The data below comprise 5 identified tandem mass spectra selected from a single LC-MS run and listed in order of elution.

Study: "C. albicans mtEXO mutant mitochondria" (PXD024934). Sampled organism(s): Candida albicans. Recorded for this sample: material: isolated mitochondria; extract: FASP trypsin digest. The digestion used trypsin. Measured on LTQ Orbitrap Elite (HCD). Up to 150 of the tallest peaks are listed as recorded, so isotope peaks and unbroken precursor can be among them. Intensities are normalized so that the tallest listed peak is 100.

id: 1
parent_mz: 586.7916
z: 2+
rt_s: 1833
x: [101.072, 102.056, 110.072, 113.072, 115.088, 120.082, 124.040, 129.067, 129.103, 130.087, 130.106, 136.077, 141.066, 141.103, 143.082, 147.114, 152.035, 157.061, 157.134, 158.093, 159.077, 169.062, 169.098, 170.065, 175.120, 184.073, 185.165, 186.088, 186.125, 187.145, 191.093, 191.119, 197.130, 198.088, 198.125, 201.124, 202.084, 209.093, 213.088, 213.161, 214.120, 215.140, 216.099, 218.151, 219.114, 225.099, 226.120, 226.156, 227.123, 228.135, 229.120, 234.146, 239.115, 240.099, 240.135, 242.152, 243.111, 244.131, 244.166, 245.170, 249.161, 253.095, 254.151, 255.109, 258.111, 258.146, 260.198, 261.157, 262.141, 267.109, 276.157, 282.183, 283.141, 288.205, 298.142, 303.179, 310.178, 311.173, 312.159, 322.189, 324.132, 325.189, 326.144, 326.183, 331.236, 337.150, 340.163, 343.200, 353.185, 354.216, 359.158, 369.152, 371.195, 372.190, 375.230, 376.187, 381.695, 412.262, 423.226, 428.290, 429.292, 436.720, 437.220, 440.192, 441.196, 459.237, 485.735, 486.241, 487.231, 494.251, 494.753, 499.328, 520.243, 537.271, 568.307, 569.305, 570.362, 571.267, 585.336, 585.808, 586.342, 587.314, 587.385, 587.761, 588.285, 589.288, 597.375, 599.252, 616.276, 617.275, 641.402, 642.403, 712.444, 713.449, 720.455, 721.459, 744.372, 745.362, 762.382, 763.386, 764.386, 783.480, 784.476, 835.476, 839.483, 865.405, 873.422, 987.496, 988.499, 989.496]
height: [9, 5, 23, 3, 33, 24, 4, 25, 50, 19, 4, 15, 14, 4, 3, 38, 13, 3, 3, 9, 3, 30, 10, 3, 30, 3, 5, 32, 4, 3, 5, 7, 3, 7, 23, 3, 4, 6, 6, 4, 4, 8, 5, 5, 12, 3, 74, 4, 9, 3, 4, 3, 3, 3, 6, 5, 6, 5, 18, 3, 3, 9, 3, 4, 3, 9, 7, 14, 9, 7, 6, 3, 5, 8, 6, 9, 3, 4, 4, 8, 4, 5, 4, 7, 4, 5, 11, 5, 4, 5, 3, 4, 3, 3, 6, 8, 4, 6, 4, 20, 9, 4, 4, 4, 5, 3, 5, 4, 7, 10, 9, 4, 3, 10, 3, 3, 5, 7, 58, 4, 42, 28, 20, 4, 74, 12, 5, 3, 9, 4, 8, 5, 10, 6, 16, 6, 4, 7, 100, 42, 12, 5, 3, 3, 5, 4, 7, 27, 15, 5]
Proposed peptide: GQPQPQNFEK
Estimated probability: 99%
Could also be: -
Backbone bonds with an ion: 7 of 9
Marked peaks:
  762.38 y6
  129.10 y1-H2O
  763.39 y6 isotope
  147.11 y1
  186.09 b2
  169.06 b2-NH3
  987.50 y8
  120.08 Imm-F
  130.09 y1-NH3
  988.50 y8 isotope
  764.39 y6 2nd isotope
  340.16 int(PQN)
  537.27 y4
  494.25 y8++
  101.07 Imm-Q
  616.28 int(PQNFE)
  258.15 y2-H2O
  158.09 a2
  494.75 y8++ isotope
  487.23 int(PQNF)
  873.42 y7-NH3
  745.36 y6-NH3
  276.16 y2
  283.14 b3
  485.74 y8-NH3++
  989.50 y8 2nd isotope
  102.06 Imm-E
  437.22 y7-H2O++ isotope
  381.70 y6++
  436.72 y7-H2O++
  744.37 y6-H2O
  486.24 y8-NH3++ isotope
  130.11 y1-H2O isotope
  617.28 int(PQNFE) isotope
  423.23 y3
  520.24 y4-NH3
  170.07 b2-NH3 isotope
Probably mixed in: AGGGGSAAAAAPAIK (2+), giving b2 129.07, b4 243.11, y2 260.20, y3 331.24, y4 428.29, y5 499.33, y6 570.36, y7 641.40, y8 712.44, y9 783.48

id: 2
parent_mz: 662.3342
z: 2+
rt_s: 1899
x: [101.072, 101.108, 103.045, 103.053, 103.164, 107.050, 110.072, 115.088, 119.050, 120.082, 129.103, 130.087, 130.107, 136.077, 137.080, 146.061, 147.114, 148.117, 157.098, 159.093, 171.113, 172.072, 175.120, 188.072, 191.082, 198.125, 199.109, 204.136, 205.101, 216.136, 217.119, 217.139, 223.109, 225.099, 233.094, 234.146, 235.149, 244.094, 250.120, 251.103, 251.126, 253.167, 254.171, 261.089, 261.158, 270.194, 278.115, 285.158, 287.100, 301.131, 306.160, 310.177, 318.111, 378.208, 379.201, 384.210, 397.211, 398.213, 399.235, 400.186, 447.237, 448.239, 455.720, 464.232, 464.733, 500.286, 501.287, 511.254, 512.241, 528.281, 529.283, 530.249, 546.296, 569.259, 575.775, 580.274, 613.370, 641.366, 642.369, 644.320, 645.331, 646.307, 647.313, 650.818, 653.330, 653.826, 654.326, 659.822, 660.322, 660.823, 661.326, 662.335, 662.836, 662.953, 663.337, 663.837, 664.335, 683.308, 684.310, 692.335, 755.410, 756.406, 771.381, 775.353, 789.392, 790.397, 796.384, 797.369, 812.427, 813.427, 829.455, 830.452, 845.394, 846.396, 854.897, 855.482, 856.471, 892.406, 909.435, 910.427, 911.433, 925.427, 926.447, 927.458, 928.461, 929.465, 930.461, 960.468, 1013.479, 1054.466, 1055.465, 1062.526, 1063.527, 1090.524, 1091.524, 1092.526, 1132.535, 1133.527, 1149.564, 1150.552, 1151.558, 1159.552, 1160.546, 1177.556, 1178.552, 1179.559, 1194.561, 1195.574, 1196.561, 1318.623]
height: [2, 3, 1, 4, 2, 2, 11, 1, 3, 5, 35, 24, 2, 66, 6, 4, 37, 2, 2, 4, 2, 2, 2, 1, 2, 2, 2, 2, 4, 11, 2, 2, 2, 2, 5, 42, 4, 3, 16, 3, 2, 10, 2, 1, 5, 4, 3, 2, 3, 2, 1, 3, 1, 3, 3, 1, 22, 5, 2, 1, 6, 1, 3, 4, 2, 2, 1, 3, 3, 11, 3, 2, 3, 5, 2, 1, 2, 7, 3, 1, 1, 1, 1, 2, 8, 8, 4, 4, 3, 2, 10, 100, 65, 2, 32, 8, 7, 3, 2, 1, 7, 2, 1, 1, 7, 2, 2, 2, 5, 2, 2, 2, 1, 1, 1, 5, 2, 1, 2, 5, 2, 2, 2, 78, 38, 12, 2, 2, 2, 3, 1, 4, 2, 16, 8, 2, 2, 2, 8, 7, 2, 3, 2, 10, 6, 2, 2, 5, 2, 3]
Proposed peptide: LREELNGDYSK
Estimated probability: 99%
Could also be: -
Backbone bonds with an ion: 9 of 10
Marked peaks:
  662.34 precursor++
  927.46 b8
  136.08 Imm-Y
  662.84 precursor++ isotope
  234.15 y2
  928.46 b8 isotope
  147.11 y1
  129.10 y1-H2O
  663.34 precursor++ 2nd isotope
  130.09 y1-NH3
  397.21 y3
  1090.52 b9
  929.47 b8 2nd isotope
  528.28 b4
  216.14 y2-H2O
  253.17 b2-NH3
  1177.56 b10
  1091.52 b9 isotope
  653.83 precursor-NH3++
  663.84 precursor++ 3rd isotope
  653.33 precursor-H2O++
  1149.56 a10
  641.37 b5
  755.41 b6
  1178.55 b10 isotope
  137.08 Imm-Y isotope
  812.43 b7
  910.43 b8-NH3
  569.26 y5
  233.09 int(YS-H2O)
  398.21 y3 isotope
  654.33 precursor-NH3++ isotope
  235.15 y2 isotope
  1062.53 a9
  464.23 b8++
  270.19 b2
  512.24 y4
  1159.55 b10-H2O
  642.37 b5 isotope
  683.31 y6
  287.10 int(NGD)
  379.20 y3-H2O
  251.10 int(YS)
  529.28 b4 isotope
  378.21 b6++
  1054.47 y9
  511.25 b4-NH3
  101.11 Imm-K
  455.72 b8-NH3++
  285.16 int(LNG)
  911.43 b8-NH3 isotope
  1179.56 b10 2nd isotope
  1160.55 b10-H2O isotope
  223.11 int(YS-CO)
  813.43 b7 isotope
  1063.53 a9 isotope
  399.24 b3
  500.29 a4
  1092.53 b9 2nd isotope
  217.14 y2-H2O isotope
  796.38 y7
  172.07 int(NG)
  254.17 b2-NH3 isotope
  930.46 b8 3rd isotope
  464.73 b8++ isotope
  148.12 y1 isotope
  613.37 a5
  925.43 y8
  217.12 y2-NH3
  684.31 y6 isotope
  130.11 y1-H2O isotope
  1055.47 y9 isotope
  580.27 b10-H2O++
  400.19 int(LNGD)
  501.29 a4 isotope

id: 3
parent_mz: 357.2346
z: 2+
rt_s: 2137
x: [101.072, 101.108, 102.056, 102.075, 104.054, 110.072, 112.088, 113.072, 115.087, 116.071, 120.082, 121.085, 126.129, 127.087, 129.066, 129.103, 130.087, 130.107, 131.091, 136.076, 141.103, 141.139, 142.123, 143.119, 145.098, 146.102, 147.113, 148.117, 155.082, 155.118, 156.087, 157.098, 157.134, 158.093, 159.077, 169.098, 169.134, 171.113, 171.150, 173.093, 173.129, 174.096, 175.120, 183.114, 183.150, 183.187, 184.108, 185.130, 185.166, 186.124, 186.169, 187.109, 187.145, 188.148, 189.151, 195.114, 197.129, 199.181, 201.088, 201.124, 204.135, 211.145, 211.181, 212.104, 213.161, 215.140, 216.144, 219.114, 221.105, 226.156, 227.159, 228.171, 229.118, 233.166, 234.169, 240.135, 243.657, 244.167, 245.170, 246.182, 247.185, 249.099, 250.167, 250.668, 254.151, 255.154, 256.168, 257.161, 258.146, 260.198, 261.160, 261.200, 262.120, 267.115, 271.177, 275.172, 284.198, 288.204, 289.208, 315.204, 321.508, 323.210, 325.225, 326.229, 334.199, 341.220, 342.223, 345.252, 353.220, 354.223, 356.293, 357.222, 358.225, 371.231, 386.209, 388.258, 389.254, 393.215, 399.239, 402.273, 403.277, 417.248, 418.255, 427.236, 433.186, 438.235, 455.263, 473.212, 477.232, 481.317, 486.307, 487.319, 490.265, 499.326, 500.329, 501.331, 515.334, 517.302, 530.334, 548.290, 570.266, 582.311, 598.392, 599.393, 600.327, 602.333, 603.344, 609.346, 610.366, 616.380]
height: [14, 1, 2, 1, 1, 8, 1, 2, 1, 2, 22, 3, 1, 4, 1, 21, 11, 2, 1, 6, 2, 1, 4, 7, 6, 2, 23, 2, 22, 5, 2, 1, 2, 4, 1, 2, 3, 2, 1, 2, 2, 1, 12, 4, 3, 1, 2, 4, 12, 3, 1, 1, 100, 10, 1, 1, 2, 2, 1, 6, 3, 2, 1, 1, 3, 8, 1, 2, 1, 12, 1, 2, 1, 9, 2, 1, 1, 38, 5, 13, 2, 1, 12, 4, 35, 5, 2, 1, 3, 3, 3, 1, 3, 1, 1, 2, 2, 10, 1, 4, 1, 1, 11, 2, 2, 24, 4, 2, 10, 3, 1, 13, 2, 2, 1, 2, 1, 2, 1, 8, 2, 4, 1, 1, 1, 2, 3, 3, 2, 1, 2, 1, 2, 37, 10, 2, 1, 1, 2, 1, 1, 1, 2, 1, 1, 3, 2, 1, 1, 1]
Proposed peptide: TLPGVVK
Estimated probability: 99%
Could also be: -
Backbone bonds with an ion: 5 of 6
Marked peaks:
  187.15 a2
  499.33 y5
  254.15 int(PGV)
  147.11 y1
  129.10 y1-H2O
  246.18 y2
  250.17 y5++
  130.09 y1-NH3
  500.33 y5 isotope
  353.22 int(PGVV)
  188.15 a2 isotope
  402.27 y4
  215.14 b2
  255.15 int(PGV) isotope
  250.67 y5++ isotope
  354.22 int(PGVV) isotope
  148.12 y1 isotope
  501.33 y5 2nd isotope
  228.17 y2-H2O
  345.25 y3
  197.13 b2-H2O
  284.20 a3
  403.28 y4 isotope
  256.17 int(GVV)
  130.11 y1-H2O isotope
  247.19 y2 isotope
  101.11 Imm-K
  216.14 b2 isotope
  131.09 y1-NH3 isotope
  189.15 a2 2nd isotope
Probably mixed in: SRNDPIAGLK (3+), giving y2 260.20, y4 388.26, b4 473.21, b5 570.27, y6 598.39

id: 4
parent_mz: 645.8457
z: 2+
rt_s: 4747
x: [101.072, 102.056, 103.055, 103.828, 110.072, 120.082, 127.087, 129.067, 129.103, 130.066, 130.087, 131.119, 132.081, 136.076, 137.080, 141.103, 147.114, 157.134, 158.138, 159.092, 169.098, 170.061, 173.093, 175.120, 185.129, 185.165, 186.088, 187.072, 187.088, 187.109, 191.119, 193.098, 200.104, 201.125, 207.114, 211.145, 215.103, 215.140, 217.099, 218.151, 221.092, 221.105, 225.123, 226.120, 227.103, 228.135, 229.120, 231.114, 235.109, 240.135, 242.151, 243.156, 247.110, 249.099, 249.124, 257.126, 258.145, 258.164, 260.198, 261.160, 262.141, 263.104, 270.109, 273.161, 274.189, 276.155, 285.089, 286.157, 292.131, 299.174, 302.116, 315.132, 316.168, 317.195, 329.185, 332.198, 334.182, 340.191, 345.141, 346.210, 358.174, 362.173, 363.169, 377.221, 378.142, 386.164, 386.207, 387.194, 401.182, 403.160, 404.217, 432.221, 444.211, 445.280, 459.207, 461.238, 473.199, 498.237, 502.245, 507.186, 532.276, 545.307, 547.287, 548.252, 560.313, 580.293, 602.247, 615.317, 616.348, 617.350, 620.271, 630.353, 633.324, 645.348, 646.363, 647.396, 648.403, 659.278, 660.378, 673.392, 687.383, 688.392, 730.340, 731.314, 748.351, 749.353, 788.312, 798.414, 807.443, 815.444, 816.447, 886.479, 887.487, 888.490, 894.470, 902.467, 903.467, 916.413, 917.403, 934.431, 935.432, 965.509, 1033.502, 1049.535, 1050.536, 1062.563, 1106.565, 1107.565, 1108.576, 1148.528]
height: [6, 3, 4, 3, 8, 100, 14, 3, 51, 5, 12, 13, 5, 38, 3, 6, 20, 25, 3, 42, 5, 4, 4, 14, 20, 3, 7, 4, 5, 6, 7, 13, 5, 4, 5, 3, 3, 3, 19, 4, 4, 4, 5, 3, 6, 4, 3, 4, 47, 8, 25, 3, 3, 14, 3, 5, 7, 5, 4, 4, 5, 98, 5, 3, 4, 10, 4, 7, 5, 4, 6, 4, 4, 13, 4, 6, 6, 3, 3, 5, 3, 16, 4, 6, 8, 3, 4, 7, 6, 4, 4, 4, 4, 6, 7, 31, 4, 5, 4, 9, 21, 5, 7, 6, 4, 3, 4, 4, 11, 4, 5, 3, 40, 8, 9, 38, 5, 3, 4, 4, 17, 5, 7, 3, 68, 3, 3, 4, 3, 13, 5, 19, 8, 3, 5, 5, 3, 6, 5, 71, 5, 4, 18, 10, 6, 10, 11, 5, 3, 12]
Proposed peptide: ALGYAQAALDAAR
Estimated probability: 99%
Could also be: -
Backbone bonds with an ion: 10 of 12
Marked peaks:
  136.08 Imm-Y
  242.15 b3
  157.13 a2
  185.13 b2
  886.48 y9
  687.38 y7
  175.12 y1
  317.20 y3
  815.44 y8
  616.35 y6
  1106.57 y11
  1049.54 y10
  887.49 y9 isotope
  101.07 Imm-Q
  1050.54 y10 isotope
  816.45 y8 isotope
  1107.57 y11 isotope
  688.39 y7 isotope
  545.31 y5
  798.41 y8-NH3
  432.22 y4
  617.35 y6 isotope
  137.08 Imm-Y isotope
  243.16 b3 isotope
  888.49 y9 2nd isotope
  158.14 a2 isotope
  1108.58 y11 2nd isotope

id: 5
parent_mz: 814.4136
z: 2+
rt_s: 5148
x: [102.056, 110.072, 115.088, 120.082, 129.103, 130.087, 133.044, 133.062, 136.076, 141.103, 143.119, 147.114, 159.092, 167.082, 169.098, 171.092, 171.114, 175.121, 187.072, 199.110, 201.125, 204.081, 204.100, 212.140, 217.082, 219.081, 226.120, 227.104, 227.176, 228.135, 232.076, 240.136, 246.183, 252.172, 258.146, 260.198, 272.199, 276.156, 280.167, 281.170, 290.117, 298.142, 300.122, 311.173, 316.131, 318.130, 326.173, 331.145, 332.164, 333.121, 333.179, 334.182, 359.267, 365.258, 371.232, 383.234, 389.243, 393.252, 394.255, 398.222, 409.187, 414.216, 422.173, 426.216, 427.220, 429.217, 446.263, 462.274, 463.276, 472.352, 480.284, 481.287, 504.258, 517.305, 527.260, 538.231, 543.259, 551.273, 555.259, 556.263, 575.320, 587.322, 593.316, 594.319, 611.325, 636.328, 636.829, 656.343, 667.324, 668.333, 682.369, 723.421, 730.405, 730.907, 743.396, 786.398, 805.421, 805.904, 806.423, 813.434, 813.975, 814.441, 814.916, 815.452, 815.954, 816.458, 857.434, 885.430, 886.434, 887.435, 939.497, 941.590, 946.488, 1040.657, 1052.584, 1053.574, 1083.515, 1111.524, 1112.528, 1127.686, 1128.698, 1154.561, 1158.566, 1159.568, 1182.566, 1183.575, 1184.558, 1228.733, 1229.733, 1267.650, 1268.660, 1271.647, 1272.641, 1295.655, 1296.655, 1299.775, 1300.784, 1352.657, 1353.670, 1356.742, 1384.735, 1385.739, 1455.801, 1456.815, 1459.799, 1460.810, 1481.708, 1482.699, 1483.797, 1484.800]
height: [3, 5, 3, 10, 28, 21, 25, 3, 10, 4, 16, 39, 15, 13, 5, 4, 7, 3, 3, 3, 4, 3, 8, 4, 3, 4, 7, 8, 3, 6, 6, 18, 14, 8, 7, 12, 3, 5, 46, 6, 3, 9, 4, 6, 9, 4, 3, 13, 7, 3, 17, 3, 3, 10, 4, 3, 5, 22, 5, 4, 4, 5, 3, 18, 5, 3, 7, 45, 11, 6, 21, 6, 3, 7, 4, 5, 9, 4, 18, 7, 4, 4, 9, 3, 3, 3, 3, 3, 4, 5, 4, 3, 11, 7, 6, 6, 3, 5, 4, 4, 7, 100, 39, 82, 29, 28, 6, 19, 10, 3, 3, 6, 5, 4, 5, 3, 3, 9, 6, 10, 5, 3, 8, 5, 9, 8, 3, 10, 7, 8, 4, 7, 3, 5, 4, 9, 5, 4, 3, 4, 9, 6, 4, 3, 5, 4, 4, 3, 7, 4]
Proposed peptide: RAFEYFAPEALGEK
Estimated probability: 99%
Could also be: -
Backbone bonds with an ion: 8 of 13
Marked peaks:
  147.11 y1
  129.10 y1-H2O
  130.09 y1-NH3
  885.43 b7
  333.18 y3
  136.08 Imm-Y
  886.43 b7 isotope
  120.08 Imm-F
  298.14 int(APE)
  1182.57 b10
  1111.52 b9
  1267.65 a11
  1183.58 b10 isotope
  446.26 y4
  517.31 y5
  258.15 y2-H2O
  1112.53 b9 isotope
  743.40 y7
  857.43 a7
  1295.66 b11
  668.33 b12-NH3++
  276.16 y2
  805.90 precursor-NH3++
  1268.66 a11 isotope
  1352.66 b12
  667.32 b5
  1481.71 b13
  1296.66 b11 isotope
  1353.67 b12 isotope
  504.26 b4
  887.44 b7 2nd isotope
  334.18 y3 isotope
  1482.70 b13 isotope
  102.06 Imm-E